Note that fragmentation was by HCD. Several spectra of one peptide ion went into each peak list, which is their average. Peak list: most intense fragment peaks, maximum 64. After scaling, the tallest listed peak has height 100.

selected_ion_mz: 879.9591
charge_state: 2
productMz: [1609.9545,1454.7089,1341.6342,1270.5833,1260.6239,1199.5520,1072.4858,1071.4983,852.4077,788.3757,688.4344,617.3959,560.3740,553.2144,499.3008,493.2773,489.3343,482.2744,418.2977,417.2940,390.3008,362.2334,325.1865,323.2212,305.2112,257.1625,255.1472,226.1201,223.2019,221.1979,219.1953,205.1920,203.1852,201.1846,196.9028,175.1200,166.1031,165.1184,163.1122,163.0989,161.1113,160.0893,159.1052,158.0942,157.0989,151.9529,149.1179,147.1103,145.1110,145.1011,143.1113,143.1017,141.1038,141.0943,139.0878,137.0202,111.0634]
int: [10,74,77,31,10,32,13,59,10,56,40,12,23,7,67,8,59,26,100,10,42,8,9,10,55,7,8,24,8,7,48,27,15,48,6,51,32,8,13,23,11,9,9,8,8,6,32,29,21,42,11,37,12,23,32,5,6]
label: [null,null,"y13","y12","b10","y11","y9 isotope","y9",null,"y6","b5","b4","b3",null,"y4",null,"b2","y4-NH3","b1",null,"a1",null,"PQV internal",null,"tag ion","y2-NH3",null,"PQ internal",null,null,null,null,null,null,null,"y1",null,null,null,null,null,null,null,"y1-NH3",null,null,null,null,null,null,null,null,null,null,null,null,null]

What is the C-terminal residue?
That is arginine (R).

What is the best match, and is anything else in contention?
(+304.21)-IAAGAPADC(+57.02)EPQVR (0.99)

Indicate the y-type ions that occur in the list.
y1, y4, y6, y9, y11, y12 and y13.